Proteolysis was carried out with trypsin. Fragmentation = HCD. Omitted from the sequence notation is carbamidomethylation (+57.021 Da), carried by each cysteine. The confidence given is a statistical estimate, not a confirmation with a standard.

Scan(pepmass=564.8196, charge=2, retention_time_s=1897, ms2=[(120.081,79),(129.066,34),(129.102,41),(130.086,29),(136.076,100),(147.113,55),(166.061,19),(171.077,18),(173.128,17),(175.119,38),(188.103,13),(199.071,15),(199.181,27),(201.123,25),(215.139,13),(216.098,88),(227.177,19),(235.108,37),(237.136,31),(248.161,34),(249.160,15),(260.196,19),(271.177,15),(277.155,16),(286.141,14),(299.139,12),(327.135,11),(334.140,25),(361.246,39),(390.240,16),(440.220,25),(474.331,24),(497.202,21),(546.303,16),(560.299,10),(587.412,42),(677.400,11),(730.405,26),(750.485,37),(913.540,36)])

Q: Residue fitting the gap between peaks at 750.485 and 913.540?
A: The residue mass of tyrosine (Y) is 163.063, which matches the gap of 163.055.

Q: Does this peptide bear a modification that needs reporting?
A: Modifications to report: none.

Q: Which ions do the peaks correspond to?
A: 129.102 [y1-H2O]; 130.086 [y1-NH3]; 136.076 [imm(Y)]; 147.113 [y1]; 188.103 [a2]; 199.071 [b2-NH3]; 199.181 [internal LI-CO]; 215.139 [internal LT]; 216.098 [b2]; 227.177 [internal LI]; 248.161 [y2]; 249.160 [internal YL-CO]; 277.155 [internal YL]; 299.139 [internal YY-CO]; 327.135 [internal YY]; 361.246 [y3]; 390.240 [internal YLI]; 440.220 [internal YYL]; 474.331 [y4]; 587.412 [y5]; 750.485 [y6]; 913.540 [y7]

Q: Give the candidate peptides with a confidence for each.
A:
1. TNYYLILTK (99%)

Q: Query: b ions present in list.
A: b2.

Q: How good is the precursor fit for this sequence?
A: Theoretical m/z = 564.8186, thus error = +1.8 ppm.

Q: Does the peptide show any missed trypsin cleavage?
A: It has none.

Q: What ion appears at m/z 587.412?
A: At m/z 587.412: y5, corresponding to the last 5 residues (LILTK), charge 1+.